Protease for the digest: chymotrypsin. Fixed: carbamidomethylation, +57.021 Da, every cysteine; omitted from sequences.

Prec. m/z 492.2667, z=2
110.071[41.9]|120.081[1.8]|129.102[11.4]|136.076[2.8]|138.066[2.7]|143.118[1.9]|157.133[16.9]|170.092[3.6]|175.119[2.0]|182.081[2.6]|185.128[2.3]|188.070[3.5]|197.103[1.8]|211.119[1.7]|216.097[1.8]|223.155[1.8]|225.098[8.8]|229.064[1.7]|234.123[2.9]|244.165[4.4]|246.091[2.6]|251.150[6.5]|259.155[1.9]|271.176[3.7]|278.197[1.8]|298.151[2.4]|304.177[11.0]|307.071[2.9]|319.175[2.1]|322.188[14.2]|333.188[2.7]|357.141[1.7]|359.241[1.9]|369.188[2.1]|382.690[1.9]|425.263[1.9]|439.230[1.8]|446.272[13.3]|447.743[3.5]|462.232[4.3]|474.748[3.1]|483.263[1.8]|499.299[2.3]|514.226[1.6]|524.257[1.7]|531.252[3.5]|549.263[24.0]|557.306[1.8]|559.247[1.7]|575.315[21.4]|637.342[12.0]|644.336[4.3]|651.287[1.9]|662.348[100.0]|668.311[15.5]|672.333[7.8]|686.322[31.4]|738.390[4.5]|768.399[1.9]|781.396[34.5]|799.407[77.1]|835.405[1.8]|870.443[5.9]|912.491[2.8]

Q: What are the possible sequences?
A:
- ALHSESARL (99%)

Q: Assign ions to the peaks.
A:
- y6, 662.348
- y7, 799.407
- H immonium, 110.071
- y7-H2O, 781.396
- y5, 575.315
- a2, 157.133
- b3, 322.188
- y4, 446.272
- b3-H2O, 304.177
- int. HS, 225.098
- int. LH, 251.150
- y6-H2O, 644.336
- y2-NH3, 271.176
- y8-H2O^2, 447.743
- y8, 912.491
- b2, 185.128
- y3, 359.241
- int. HS-CO, 197.103
- b8-NH3, 835.405
- int. LH-CO, 223.155
- y5-H2O, 557.306
- precursor-H2O^2, 483.263

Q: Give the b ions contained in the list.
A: b2 and b3.

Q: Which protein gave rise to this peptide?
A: Ufm1-specific protease (odr-8, Q94218), residues 367 to 375.